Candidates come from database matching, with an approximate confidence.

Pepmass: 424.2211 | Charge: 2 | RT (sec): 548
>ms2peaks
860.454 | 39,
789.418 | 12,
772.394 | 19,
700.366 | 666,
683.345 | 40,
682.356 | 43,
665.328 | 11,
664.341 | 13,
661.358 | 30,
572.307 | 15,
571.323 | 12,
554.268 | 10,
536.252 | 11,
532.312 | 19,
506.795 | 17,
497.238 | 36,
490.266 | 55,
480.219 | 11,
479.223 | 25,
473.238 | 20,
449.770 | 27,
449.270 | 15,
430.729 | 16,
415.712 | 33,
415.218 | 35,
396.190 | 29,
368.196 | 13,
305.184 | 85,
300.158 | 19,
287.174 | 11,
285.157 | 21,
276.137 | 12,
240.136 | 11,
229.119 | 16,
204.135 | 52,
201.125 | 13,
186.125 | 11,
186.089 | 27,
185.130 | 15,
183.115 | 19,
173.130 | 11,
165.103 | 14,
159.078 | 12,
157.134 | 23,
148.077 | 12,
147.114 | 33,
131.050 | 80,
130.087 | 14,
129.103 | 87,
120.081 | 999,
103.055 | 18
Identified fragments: {"y1 +K": 147.114, "y2 +G": 204.135, "y3 +T": 305.184, "y5 +GQ": 490.266, "y7 +Q[-17.0265]V": 700.366, "y1-H2O": 129.103, "y1-NH3": 130.087, "y2-H2O": 186.125, "y3-H2O": 287.174, "y5-NH3": 473.238, "y6-H2O": 571.323, "y6-NH3": 572.307, "y7-H2O": 682.356, "y7-NH3": 683.345, "precursor-H2O++": 415.218, "precursor-NH3++": 415.712, "internal TG": 159.078, "internal GQ": 186.089, "internal VGQ": 285.157, "internal Q[-17.0265]VGQ": 396.190, "imm. F": 120.081}
Best candidate: FQ[-17.0265]VGQTGK (60%); alternatively FQVGQ[-17.0265]TGK (10%)

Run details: The sample was sourced from Acididesulfobacillus acetoxydans. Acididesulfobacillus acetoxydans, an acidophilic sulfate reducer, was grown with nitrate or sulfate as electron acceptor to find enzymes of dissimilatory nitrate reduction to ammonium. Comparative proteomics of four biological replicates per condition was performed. Experimental condition: strain: DSM 29876; material: cells; medium: anoxic basal medium with glycerol and yeast extract; time: mid-exponential phase; treatment: sulfate as electron acceptor (20 mM sulfate). Proteolytic enzyme: trypsin. Mass spectrometer: Orbitrap Exploris 480. Fragmentation method: HCD.